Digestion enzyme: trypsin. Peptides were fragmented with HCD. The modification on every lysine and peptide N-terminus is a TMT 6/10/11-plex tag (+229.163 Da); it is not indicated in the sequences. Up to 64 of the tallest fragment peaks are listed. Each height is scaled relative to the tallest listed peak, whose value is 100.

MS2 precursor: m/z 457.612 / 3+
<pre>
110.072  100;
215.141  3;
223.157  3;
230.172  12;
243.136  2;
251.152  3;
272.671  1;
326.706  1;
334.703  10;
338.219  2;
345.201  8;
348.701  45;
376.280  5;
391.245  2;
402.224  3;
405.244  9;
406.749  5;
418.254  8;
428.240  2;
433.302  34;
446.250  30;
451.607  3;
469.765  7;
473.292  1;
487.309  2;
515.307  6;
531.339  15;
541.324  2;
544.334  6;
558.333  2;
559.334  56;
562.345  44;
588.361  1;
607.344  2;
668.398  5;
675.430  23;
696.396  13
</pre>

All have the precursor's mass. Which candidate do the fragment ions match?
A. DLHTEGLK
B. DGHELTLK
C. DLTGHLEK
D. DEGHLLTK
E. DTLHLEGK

E, namely DTLHLEGK. Matched b and y ion counts: 6 for A, 3 for B, 4 for C, 2 for D and 13 for E.

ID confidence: high, 99%
Fragment matches: 110.07 [H immonium]; 559.33 [b3]; 348.70 [b4^2]; 562.35 [y3]; 433.30 [y2]; 446.25 [b2]; 675.43 [y4]; 531.34 [a3]; 696.40 [b4]; 230.17 [cleaved tag]; 405.24 [b5^2]; 345.20 [b1]; 418.25 [a2]; 469.77 [b6^2]; 544.33 [y3-18]; 406.75 [y5^2]; 376.28 [y1]; 668.40 [a4]; 451.61 [prec-18^3]; 215.14 [TL internal]; 223.16 [LH-28 internal]; 251.15 [LH internal]; 243.14 [LE internal]; 541.32 [b3-18]; 338.22 [y4^2]; 428.24 [b2-18]; 272.67 [y3-18^2]